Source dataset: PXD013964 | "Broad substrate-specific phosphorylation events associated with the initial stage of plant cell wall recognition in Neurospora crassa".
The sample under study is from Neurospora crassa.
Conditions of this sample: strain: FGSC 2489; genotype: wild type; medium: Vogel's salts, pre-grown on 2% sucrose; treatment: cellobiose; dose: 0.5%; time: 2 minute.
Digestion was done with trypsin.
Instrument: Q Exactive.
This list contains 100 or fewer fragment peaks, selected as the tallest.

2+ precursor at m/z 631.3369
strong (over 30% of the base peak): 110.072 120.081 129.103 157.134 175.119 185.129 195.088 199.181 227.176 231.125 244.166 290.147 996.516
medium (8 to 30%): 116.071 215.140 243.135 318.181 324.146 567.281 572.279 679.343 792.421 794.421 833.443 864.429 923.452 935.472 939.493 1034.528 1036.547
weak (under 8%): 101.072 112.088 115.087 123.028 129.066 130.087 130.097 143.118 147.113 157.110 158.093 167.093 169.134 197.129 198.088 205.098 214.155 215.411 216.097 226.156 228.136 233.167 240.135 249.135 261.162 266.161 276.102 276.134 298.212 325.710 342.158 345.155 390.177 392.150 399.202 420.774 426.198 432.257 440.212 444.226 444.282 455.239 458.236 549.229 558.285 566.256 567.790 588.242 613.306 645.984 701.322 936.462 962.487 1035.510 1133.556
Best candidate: KHGFLIFEDR
Assignment confidence: almost certain, 99%
Modifications: none; Elemental formula: C59H88N16O15; Intensity explained: 37%; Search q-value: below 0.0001; Source protein: Orotidine 5'-phosphate decarboxylase (pyr-4, P05035); Protein positions: 97-106; Taxon: Neurospora crassa; Neutral mass: 1260.659 Da; Order taken from the database: F7-E8
Marked peaks: 110.072 (imm H) | 112.088 (imm R-NH3) | 120.081 (imm F) | 157.110 (y1-H2O) | 158.093 (y1-NH3) | 175.119 (y1) | 249.135 (b2-NH3) | 266.161 (b2) | 290.147 (y2) | 318.181 (int. GFL) | 342.158 (int. HGF) | 455.239 (int. HGFL) | 549.229 (y4-NH3) | 558.285 (y9-H2O 2+) | 566.256 (y4) | 567.281 (y9 2+) | 679.343 (y5) | 792.421 (y6) | 939.493 (y7) | 996.516 (y8) | 1133.556 (y9)